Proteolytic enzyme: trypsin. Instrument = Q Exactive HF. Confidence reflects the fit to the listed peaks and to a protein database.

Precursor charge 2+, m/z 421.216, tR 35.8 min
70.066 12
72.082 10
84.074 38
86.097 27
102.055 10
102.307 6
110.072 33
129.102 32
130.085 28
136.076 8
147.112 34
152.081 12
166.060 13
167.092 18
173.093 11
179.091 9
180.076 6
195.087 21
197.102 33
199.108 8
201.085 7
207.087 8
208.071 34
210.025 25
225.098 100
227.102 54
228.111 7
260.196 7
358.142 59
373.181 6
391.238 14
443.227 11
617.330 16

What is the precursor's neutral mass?
That works out to 840.417 Da: (m/z − 1.00728) × 2.

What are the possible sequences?
SHPEMIK [0.98]

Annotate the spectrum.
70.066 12 imm(P)
72.082 10 unknown
84.074 38 unknown
86.097 27 imm(L/I)
102.055 10 imm(E)
102.307 6 unknown
110.072 33 imm(H)
129.102 32 y1-H2O
130.085 28 y1-NH3
136.076 8 unknown
147.112 34 y1
152.081 12 unknown
166.060 13 unknown
167.092 18 unknown
173.093 11 unknown
179.091 9 unknown
180.076 6 unknown
195.087 21 unknown
197.102 33 a2
199.108 8 internal PE-CO
201.085 7 unknown
207.087 8 b2-H2O
208.071 34 unknown
210.025 25 unknown
225.098 100 b2
227.102 54 internal PE
228.111 7 unknown
260.196 7 y2
358.142 59 internal PEM
373.181 6 unknown
391.238 14 y3
443.227 11 unknown
617.330 16 y5

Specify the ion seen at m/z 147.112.
The signal at m/z 147.112 is annotated y1: the last residue (K), charge 1+.

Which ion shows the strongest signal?
Assignment for m/z 225.098: b2, i.e. the first 2 residues (SH), charge 1+.

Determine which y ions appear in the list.
y1, y2, y3 and y5.